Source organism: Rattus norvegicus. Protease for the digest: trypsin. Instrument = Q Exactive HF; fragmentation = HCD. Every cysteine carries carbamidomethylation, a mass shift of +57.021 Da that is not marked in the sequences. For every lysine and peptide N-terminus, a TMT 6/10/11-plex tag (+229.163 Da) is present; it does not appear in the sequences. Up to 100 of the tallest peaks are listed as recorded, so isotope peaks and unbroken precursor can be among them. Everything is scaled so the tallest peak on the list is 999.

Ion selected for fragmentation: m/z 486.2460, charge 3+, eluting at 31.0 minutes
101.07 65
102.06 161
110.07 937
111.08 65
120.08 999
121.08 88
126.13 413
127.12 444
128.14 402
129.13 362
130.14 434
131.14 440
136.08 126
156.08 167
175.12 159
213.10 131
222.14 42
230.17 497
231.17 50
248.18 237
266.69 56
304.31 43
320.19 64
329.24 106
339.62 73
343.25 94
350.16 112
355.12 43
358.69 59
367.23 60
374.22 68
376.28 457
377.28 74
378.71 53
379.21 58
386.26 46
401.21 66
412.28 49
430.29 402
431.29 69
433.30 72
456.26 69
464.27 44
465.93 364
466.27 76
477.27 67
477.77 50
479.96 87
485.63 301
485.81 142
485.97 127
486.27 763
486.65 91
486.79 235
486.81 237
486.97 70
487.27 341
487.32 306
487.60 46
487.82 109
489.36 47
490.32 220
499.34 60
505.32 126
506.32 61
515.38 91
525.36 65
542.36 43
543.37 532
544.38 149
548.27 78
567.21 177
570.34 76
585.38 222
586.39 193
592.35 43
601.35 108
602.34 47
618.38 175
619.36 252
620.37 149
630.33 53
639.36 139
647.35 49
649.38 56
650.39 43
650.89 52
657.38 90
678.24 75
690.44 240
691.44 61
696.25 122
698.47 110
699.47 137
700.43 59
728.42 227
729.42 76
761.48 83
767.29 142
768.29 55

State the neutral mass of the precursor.
A neutral mass of 1455.716 Da follows from (m/z − 1.00728) × 3.

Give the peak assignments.
immonium F = 120.08; immonium H = 110.07; b3 = 543.37; intact tag = 230.17; reporter ion = 127.12; reporter ion = 131.14; reporter ion = 130.14; reporter ion = 126.13; reporter ion = 128.14; b2 = 430.29; reporter ion = 129.13; b4 = 690.44; y5 = 567.21; y1 = 156.08; immonium E = 102.06; b3 M+1 = 544.38; y7 = 767.29; y2 = 213.10; y6 = 696.25; y3 = 350.16; b1 = 329.24; a3 = 515.38; immonium F M+1 = 121.08; b5 = 761.48; y6-H2O = 678.24; y6-H2O^2 = 339.62; b2 M+1 = 431.29; b3-H2O = 525.36; immonium H M+1 = 111.08; b4 M+1 = 691.44; y7 M+1 = 768.29; intact tag M+1 = 231.17; b2-H2O = 412.28; internal GCH = 355.12

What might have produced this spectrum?
VTIFAEGCHGH (prob. 0.99)

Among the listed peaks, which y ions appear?
y1, y2, y3, y5, y6 and y7.

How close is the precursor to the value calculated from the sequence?
Calc. m/z 486.2450, error +2.1 ppm.

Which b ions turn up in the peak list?
b1, b2, b3, b4 and b5.